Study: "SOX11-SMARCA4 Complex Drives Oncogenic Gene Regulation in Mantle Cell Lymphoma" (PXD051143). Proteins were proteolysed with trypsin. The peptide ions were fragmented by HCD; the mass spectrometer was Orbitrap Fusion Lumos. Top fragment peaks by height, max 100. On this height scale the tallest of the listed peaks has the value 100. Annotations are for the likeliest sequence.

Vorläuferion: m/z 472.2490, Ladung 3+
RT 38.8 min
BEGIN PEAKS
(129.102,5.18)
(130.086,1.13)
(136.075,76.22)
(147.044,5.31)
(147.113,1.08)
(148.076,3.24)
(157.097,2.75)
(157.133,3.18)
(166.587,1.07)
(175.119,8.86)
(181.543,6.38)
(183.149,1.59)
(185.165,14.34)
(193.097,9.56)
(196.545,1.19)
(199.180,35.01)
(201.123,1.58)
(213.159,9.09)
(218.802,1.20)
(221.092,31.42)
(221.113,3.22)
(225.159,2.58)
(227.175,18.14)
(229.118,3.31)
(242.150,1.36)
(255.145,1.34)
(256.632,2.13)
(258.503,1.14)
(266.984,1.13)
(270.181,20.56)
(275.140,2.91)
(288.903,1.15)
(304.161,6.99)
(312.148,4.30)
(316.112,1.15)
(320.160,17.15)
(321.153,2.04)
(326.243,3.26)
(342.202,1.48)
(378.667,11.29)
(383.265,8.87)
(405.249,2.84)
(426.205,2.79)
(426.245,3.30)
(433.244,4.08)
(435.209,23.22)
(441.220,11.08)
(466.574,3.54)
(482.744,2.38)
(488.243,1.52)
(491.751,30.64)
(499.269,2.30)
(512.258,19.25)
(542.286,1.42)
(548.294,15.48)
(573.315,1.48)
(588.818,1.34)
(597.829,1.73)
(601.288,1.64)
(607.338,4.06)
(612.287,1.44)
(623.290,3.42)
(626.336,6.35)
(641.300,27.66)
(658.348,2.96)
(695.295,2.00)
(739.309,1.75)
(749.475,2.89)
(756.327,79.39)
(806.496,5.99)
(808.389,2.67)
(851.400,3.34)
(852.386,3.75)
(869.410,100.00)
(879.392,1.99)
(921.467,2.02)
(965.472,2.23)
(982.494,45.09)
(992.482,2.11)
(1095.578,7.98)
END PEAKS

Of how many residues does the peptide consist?
Peptide length = 12 residues.

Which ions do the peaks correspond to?
129.102 (int GV-CO) | 136.075 (immonium Y) | 157.097 (int GV) | 175.119 (y1) | 185.165 (int VI-CO) | 193.097 (a2) | 199.180 (int II-CO) | 201.123 (int LD-CO) | 213.159 (int VI) | 221.092 (b2) | 221.113 (y3^2) | 227.175 (int II) | 229.118 (int LD) | 256.632 (y4^2) | 270.181 (int GVI) | 304.161 (y2) | 312.148 (y5-H2O^2) | 316.112 (int DEA) | 320.160 (b3) | 321.153 (y5^2) | 326.243 (int VII) | 342.202 (int ILD) | 378.667 (y6^2) | 383.265 (int GVII) | 405.249 (a4) | 426.205 (y7-H2O^2) | 433.244 (b4) | 435.209 (y7^2) | 441.220 (y3) | 466.574 (prec-NH3^3) | 482.744 (y8-H2O^2) | 491.751 (y8^2) | 512.258 (y4) | 548.294 (y9^2) | 588.818 (y10-H2O^2) | 597.829 (y10^2) | 623.290 (y5-H2O) | 626.336 (y11^2) | 641.300 (y5) | 756.327 (y6) | 851.400 (y7-H2O) | 852.386 (y7-NH3) | 869.410 (y7) | 965.472 (y8-NH3) | 982.494 (y8) | 1095.578 (y9)

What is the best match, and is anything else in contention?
{"YGVIILDEAHER": "99%"}

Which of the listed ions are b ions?
b2, b3 and b4.

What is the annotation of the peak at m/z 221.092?
It is b2 at m/z 221.092: the first 2 residues (YG), charge 1+.